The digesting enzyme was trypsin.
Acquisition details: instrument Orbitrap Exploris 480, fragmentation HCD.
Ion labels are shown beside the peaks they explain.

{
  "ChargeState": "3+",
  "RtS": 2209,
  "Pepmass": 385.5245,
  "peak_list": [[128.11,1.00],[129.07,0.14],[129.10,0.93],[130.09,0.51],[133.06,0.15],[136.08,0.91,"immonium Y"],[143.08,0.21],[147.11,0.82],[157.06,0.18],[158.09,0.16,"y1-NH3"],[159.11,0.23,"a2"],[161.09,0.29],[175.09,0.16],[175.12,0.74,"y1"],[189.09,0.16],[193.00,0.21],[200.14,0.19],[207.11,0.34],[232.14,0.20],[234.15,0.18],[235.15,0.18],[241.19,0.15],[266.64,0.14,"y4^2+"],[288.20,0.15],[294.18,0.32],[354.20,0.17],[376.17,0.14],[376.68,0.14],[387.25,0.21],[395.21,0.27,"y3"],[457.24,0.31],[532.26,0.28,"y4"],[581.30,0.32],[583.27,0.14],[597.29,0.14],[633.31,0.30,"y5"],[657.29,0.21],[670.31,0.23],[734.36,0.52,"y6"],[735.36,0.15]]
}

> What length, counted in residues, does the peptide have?
Length: 10 residues.

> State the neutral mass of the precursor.
1153.552 Da; that is (m/z − 1.00728) times 3.

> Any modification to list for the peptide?
No, none to report.

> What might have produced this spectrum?
VSSFTTHGYR [99%]

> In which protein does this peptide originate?
Beta-galactosidase (100302607, A0A8R2R023), residues 2123 to 2132.

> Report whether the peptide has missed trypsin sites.
There are none.

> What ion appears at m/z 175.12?
The peak at m/z 175.12 belongs to y1, i.e. the last residue (R), charge 1+.

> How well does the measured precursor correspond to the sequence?
The calculated m/z equals 385.5245; accordingly, the error equals 0.0 ppm.